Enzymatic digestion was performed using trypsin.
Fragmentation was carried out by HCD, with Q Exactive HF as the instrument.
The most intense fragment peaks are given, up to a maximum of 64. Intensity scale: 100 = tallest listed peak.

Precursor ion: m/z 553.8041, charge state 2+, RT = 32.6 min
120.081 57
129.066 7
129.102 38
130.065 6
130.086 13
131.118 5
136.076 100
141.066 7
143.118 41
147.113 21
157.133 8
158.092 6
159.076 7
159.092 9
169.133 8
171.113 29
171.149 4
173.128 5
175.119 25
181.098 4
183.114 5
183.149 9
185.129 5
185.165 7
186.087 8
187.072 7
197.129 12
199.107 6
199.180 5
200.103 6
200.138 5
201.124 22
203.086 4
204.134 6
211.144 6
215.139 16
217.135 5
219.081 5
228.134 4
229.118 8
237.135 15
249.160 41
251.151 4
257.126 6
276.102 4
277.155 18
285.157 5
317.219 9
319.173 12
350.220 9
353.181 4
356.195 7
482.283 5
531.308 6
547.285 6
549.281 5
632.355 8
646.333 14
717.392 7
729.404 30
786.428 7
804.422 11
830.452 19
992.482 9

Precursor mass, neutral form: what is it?
The m/z less the proton mass (1.00728), all multiplied by 2, is 1105.594 Da.

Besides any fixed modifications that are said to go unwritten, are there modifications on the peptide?
No modification to report.

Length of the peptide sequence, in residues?
9 residues in total.

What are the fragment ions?
175.12 is y1 +R | 531.31 is y4 +WGI | 632.36 is y5 +T | 729.40 is y6 +P | 830.45 is y7 +T | 277.16 is b2 +YI | 158.09 is y1-NH3 | 249.16 is a2 | 136.08 is Imm-Y | 159.09 is Imm-W

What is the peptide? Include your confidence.
1) YITPTWGIR (prob. 99%)